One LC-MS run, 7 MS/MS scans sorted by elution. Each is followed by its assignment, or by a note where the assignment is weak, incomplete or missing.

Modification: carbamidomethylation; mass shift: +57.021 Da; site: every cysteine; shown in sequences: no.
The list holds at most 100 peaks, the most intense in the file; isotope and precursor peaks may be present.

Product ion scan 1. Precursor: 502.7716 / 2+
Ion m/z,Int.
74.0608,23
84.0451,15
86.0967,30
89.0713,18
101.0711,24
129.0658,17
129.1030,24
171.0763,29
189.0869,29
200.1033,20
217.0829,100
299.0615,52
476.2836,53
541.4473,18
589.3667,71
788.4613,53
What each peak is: {"476.2836": "y4", "589.3667": "y5", "788.4613": "y7", "217.0829": "b2", "74.0608": "a1", "189.0869": "a2", "200.1033": "internal-AQ", "84.0451": "Imm-Q-NH3", "86.0967": "Imm-L/I", "101.0711": "Imm-Q"}
Call: TDAQLSTIR
Reliability: 0.90

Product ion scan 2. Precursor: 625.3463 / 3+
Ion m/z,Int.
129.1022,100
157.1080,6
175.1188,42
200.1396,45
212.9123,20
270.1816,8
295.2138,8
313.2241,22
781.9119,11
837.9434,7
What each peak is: {"175.1188": "y1", "837.9434": "y16^2", "200.1396": "b2", "157.1080": "y1-H2O", "270.1816": "internal-LVG"}
Call: KAQRLVGAAFDAAAIDTR
Reliability: 0.60

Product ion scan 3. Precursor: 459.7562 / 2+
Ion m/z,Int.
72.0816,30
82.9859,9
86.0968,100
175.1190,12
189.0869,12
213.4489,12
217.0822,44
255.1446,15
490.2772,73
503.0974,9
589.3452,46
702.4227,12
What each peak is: {"175.1190": "y1", "490.2772": "y4", "589.3452": "y5", "702.4227": "y6", "217.0822": "b2", "255.1446": "y2-NH3", "189.0869": "a2", "72.0816": "Imm-V", "86.0968": "Imm-L/I"}
Call: TDIVFAPR
Reliability: 0.99

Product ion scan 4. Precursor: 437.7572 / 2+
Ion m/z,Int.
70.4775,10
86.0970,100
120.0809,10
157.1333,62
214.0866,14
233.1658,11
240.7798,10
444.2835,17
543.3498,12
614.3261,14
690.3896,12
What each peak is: {"444.2835": "y4", "543.3498": "y5", "690.3896": "y6", "157.1333": "a2", "86.0970": "Imm-L/I"}
Call: ALM(+15.99)VPSIK
Reliability: 0.90

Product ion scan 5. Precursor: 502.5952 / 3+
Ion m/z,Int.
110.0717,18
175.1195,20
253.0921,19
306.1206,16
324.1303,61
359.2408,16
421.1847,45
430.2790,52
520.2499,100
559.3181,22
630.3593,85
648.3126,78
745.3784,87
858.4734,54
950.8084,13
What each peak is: {"175.1195": "y1", "359.2408": "y3", "430.2790": "y4", "559.3181": "y5", "630.3593": "y6", "745.3784": "y7", "858.4734": "y8", "253.0921": "b2", "324.1303": "b3", "421.1847": "b4", "520.2499": "b5", "648.3126": "b6", "306.1206": "b3-H2O", "110.0717": "Imm-H"}
Call: HDAPVQIDAEALAR
Reliability: 0.99

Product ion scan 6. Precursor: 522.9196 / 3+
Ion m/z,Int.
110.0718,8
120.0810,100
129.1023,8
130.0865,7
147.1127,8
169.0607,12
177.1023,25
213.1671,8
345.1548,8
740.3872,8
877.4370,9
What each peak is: {"147.1127": "y1", "740.3872": "y6", "877.4370": "y7", "129.1023": "y1-H2O", "130.0865": "y1-NH3", "169.0607": "b2-H2O", "110.0718": "Imm-H", "120.0810": "Imm-F"}
Call: EGGFEGIHEYLSTK
Reliability: 0.60

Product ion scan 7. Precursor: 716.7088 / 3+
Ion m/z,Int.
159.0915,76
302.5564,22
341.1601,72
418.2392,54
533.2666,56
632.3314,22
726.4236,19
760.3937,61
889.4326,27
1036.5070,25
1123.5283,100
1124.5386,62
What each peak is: {"418.2392": "y4", "533.2666": "y5", "632.3314": "y6", "760.3937": "y7", "889.4326": "y8", "1036.5070": "y9", "1123.5283": "y10", "726.4236": "b8", "341.1601": "internal-PGW", "159.0915": "Imm-W", "1124.5386": "y10 isotope"}
Call: GSKVSIPGWISFEQVDTAAR
Reliability: 0.90

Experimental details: The sample comes from Microbacterium sp. Conditions of this sample: strain: Viu2A. Peptides were generated by digestion with trypsin. Measurements were performed with Q Exactive HF as the instrument.